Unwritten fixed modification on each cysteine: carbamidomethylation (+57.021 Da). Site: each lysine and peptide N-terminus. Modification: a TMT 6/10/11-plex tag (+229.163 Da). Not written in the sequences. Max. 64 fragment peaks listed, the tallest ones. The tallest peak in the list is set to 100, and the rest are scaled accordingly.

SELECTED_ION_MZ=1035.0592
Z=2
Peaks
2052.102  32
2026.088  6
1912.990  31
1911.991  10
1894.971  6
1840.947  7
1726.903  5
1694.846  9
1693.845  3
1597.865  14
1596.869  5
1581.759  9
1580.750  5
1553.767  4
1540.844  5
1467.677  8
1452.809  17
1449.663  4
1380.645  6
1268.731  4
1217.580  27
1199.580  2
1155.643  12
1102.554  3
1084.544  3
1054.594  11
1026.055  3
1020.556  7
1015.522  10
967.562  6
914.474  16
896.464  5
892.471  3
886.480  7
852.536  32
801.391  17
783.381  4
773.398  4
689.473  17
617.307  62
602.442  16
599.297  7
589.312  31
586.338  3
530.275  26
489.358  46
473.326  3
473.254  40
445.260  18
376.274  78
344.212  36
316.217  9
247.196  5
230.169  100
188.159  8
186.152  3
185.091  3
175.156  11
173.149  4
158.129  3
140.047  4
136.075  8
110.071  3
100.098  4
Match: NEGSPSLTSDYSILK, probability 99%
PTMs: only the fixed ones | Calculated monoisotopic mass: 2068.1094 Da | Precursor mass error: -2.7 ppm | Explained intensity: 78% | Backbone bonds with an ion: 13 of 14 | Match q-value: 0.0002 | Protein: Fibrinogen C-terminal domain-containing protein (NEMVEDRAFT_v1g239078, A7RL84) | Location: 135-149 | Taxon: Nematostella vectensis | Precursor neutral mass: 2068.104 Da
Matched peaks: 136.08 (imm. Y) | 185.09 (internal SP) | 230.17 (whole tag) | 316.22 (a1+) | 344.21 (b1+) | 376.27 (y1+) | 445.26 (a2+) | 473.25 (b2+) | 489.36 (y2+) | 530.28 (b3+) | 589.31 (a4+) | 599.30 (b4-H2O+) | 602.44 (y3+) | 617.31 (b4+) | 689.47 (y4+) | 773.40 (a6+) | 783.38 (b6-H2O+) | 801.39 (b6+) | 852.54 (y5+) | 886.48 (a7+) | 896.46 (b7-H2O+) | 914.47 (b7+) | 967.56 (y6+) | 1015.52 (b8+) | 1026.06 (p-H2O++) | 1054.59 (y7+) | 1084.54 (b9-H2O+) | 1102.55 (b9+) | 1155.64 (y8+) | 1199.58 (b10-H2O+) | 1217.58 (b10+) | 1268.73 (y9+) | 1380.65 (b11+) | 1449.66 (b12-H2O+) | 1452.81 (y11+) | 1467.68 (b12+) | 1580.75 (b13+) | 1596.87 (y13+) | 1693.85 (b14+)

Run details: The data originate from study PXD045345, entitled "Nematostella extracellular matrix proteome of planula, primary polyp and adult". The sample is from Nematostella vectensis. Conditions of this sample: material: decellularized mesoglea (extracellular matrix). Digestion protease: trypsin. Spectra were acquired on Q Exactive.